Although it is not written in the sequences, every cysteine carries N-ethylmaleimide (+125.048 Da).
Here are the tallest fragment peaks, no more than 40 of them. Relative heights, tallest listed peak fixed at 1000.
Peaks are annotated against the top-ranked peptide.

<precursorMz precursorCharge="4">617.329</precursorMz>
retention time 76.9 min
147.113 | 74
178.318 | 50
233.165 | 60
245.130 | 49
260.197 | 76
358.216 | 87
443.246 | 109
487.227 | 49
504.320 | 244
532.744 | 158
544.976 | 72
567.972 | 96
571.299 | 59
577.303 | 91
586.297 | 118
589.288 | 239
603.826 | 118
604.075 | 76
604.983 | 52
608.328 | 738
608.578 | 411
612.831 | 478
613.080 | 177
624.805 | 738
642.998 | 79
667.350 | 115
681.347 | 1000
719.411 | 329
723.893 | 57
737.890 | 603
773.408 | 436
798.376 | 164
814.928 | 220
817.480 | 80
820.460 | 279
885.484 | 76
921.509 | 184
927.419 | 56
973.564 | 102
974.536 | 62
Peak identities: y(1) at 147.113; y(2) at 260.197; y(4) at 504.320; y(6) at 719.411; y(7) at 820.460; y(8) at 921.509; b(4) at 487.227; b(5) at 586.297; b(7) at 798.376; b(8) at 927.419; b(9)(2+) at 532.744; b(10)(2+) at 589.288; b(11)(2+) at 624.805; b(12)(2+) at 681.347; b(13)(2+) at 737.890; b(14)(2+) at 773.408; y(9)-H2O at 974.536; b(15)-H2O(2+) at 814.928; precursor-H2O(4+) at 612.831; precursor-NH3(4+) at 613.080; PF internal at 245.130; PFL internal at 358.216
Plausible peptides:
1. NRDTVPDEHLALLATTTNPFLK (very high, 99%)
Modified residues: none | Elemental formula: C109H176N30O35 | Matched intensity: 70% | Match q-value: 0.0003 | Measured neutral mass: 2465.287 Da | Order not fixed by the main ion series: N1-T4, P6-D7, T17-N18, P19-F20

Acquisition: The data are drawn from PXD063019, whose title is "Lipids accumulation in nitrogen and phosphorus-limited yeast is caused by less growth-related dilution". The study's record names Yarrowia lipolytica and Rhodotorula toruloides. Recorded for this sample: strain: IFO0880; material: cells; method: label-free data-dependent acquisition, Orbitrap Fusion Lumos. Protease: trypsin. Peptides were fragmented with HCD.